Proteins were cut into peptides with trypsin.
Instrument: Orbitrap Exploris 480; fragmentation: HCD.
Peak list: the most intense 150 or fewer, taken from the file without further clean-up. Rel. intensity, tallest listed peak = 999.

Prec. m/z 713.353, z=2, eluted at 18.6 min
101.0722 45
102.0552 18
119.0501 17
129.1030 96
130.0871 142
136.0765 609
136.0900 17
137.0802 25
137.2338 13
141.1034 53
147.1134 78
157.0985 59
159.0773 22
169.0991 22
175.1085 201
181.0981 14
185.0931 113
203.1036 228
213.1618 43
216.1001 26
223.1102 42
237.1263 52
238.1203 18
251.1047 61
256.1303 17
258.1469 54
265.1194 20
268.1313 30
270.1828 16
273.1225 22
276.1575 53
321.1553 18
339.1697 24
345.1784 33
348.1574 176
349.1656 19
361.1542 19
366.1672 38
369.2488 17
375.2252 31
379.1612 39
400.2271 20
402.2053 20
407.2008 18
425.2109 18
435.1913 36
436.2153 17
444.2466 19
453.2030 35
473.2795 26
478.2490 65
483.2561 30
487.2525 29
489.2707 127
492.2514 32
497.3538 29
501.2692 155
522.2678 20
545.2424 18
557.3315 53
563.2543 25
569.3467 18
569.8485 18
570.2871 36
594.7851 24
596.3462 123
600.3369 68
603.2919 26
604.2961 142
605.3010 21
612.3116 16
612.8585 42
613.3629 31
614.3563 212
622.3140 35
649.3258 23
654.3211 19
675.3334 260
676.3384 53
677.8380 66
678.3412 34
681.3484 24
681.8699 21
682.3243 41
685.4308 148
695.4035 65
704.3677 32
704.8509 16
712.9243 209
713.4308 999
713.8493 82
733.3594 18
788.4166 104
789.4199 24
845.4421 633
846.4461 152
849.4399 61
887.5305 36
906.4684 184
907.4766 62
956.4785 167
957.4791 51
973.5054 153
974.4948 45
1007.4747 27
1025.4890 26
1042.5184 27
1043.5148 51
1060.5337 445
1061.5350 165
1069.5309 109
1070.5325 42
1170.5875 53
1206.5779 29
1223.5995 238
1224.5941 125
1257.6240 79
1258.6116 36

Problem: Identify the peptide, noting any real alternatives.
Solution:
1. TTYSQGLADNVEK (near certain, 99%)

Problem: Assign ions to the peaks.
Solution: 845.4421 y8, 136.0765 imm Y, 1060.5337 y10, 675.3334 y6, 1223.5995 y11, 203.1036 b2, 175.1085 a2, 348.1574 b3-H2O, 956.4785 y9-NH3, 1061.5350 y10 iso1, 973.5054 y9, 846.4461 y8 iso1, 130.0871 y1-NH3, 604.2961 y5, 489.2707 y4, 1224.5941 y11 iso1, 185.0931 b2-H2O, 788.4166 y7, 129.1030 y1-H2O, 147.1134 y1, 478.2490 y9-H2O(2+), 251.1047 internal-YS, 258.1469 y2-H2O, 676.3384 y6 iso1, 276.1575 y2, 237.1263 internal-TY-CO, 957.4791 y9-NH3 iso1, 1043.5148 y10-NH3, 101.0722 imm Q, 223.1102 internal-YS-CO, 379.1612 internal-YSQ, 366.1672 b3, 435.1913 b4-H2O, 453.2030 b4, 375.2252 y3, 487.2525 y9(2+), 1206.5779 y11-NH3, 1042.5184 y10-H2O, 216.1001 internal-SQ, 603.2919 y11-H2O(2+), 137.0802 imm Y iso1, 563.2543 b5-H2O, 789.4199 y7 iso1, 273.1225 internal-SQG, 605.3010 y5 iso1, 265.1194 internal-TY, 361.1542 internal-YSQ-H2O, 654.3211 y12-NH3(2+), 102.0552 imm E, 733.3594 b7-H2O
Further peaks fit a co-eluting peptide: APSTYGGGLSVSSSR (2+, m/z 713.36): 169.0991 b2, 256.1303 b3, 436.2153 y4, 622.3140 y6, 906.4684 y10, 1069.5309 y11, 1170.5875 y12